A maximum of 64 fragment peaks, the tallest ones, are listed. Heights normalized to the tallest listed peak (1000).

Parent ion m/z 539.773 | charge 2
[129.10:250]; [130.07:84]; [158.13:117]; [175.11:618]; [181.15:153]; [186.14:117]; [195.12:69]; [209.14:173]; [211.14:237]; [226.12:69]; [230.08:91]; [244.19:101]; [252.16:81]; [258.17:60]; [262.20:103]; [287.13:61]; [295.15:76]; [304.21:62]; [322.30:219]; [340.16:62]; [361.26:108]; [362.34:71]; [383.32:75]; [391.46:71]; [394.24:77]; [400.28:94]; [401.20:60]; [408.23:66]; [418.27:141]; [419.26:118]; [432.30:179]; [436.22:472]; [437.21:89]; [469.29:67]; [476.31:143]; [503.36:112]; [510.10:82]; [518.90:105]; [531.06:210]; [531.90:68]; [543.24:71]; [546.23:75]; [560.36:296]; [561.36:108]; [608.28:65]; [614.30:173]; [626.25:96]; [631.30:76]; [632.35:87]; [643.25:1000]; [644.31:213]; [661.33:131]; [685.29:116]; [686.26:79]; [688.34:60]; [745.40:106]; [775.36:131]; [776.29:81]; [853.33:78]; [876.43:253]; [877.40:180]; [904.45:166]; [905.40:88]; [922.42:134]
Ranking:
* [Gln->pyro-Glu]-QPARPQNER (firm, 99%)
Formula: C44H71N17O15; Backbone bonds with an ion: 6 of 8; Source protein: Phosphofurin acidic cluster sorting protein 2 (Pacs2, Q3V3Q7); Taxon: Mus musculus; Residues the ladder does not order: Q1-P2, A3-R4
Annotated peaks:
643.25  y(5)
175.11  y(1)
436.22  b(4)
876.43  a(8)
322.30  y(5)++ or b(6)-H2O++
209.14  b(2)
904.45  b(8)
181.15  a(2)
418.27  y(3)
775.36  b(7)
661.33  b(6)
158.13  y(1)-NH3
262.20  b(3)-H2O
626.25  y(5)-NH3
400.28  y(6)++ or y(3)-H2O
437.21  b(4) iso1
905.40  b(8) iso1
776.29  b(7) iso1
252.16  a(3)
853.33  y(7)-NH3
546.23  y(4)
408.23  a(4)
304.21  y(2)
287.13  y(2)-NH3

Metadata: This sample is of Mus musculus origin. Recorded for this sample: material: spinal cord lysate; extract: SDS-PAGE gel slice, in-gel trypsin digest. Instrument: Orbitrap Fusion Lumos. The fragment scans are low resolution (about ±0.5 m/z).